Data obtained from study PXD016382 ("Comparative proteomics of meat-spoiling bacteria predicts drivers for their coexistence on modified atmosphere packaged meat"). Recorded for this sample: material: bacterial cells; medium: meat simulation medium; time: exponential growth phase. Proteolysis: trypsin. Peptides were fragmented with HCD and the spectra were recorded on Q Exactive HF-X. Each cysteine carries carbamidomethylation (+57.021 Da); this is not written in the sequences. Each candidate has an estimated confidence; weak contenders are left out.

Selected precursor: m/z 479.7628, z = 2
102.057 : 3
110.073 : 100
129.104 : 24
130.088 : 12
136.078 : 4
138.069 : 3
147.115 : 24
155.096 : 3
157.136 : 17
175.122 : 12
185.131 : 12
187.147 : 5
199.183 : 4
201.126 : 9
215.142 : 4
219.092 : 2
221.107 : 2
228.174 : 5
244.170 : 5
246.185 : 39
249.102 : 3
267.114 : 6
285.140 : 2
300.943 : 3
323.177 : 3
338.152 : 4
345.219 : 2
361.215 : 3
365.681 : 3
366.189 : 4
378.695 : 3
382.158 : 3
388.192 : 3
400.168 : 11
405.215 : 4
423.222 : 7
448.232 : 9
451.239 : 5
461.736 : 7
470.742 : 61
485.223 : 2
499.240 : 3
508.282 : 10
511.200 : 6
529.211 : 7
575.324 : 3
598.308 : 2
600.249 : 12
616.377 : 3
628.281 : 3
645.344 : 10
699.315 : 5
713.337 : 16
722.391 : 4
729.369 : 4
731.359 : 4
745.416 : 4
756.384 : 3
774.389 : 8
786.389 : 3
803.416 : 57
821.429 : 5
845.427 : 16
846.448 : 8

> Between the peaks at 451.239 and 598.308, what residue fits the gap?
The interval measures 147.069 and matches phenylalanine (F), residue mass 147.068.

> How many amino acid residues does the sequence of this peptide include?
Number of residues: 8.

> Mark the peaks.
110.073 H immonium; 246.185 y2; 129.104 y1-H2O; 147.115 y1; 157.136 a2; 713.337 b6; 845.427 y7; 130.088 y1-NH3; 185.131 b2; 400.168 int HFD; 508.282 y4; 645.344 y5; 774.389 y6; 423.222 y7++; 529.211 int EHFD; 267.114 int EH; 451.239 b4; 228.174 y2-H2O; 338.152 int AEH; 323.177 y5++; 249.102 int EH-H2O; 378.695 y6-H2O++; 756.384 y6-H2O; 102.057 E immonium; 499.240 int HFDV; 361.215 y3; 285.140 int HF; 485.223 int AEHF; 598.308 b5

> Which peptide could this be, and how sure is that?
{"IAEHFDVK": "99%"}

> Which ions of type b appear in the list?
b2, b4, b5 and b6.

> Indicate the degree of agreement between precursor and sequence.
Theory gives m/z 479.7533; the error is then +19.9 ppm.

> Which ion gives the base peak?
m/z 110.073 is due to H immonium, that is, the immonium ion of histidine.